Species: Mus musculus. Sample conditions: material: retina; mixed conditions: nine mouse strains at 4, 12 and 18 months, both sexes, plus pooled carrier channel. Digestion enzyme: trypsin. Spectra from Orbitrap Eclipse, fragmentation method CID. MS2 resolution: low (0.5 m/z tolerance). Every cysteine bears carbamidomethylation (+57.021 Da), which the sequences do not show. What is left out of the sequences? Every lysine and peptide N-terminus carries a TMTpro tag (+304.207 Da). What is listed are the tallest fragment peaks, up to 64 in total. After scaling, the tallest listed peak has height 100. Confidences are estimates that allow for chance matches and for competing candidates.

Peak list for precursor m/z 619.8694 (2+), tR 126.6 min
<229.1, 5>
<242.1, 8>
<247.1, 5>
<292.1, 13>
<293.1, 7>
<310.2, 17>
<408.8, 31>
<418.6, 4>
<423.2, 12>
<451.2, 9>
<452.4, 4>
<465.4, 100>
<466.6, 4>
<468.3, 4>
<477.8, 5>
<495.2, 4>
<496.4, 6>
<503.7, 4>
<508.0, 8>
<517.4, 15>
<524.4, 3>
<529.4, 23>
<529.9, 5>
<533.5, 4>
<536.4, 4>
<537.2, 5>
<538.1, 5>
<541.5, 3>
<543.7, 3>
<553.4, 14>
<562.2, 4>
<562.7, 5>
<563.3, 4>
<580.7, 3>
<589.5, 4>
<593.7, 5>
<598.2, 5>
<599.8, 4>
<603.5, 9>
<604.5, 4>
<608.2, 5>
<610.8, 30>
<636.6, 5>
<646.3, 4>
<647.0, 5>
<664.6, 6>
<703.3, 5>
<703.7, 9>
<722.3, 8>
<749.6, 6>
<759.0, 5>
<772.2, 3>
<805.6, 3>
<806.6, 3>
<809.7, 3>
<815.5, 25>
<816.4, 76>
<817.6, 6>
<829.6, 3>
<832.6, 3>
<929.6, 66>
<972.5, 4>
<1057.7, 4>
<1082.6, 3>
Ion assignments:
- y2 +QY, 310.2
- y3 +L, 423.2
- y4 +L, 536.4
- y6 +EG, 722.3
- b2 +LV, 517.4
- b3 +E, 646.3
- b4 +G, 703.7
- b5 +L, 816.4
- b6 +L, 929.6
- b7 +Q, 1057.7
- y2-H2O, 292.1
- precursor-H2O++, 610.8
- b5 isotope, 817.6
Candidates, best first:
#1 LVEGLLQY	99%
Theoretical neutral mass: 1237.7243 Da
Error: -0.0 ppm
Share of listed intensity explained: 39%
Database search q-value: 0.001
From protein: Aspartate--tRNA ligase, mitochondrial (Dars2, Q8BIP0)
Peptide ends: one end was not made by the enzyme
Stretches of unproven order: L1-V2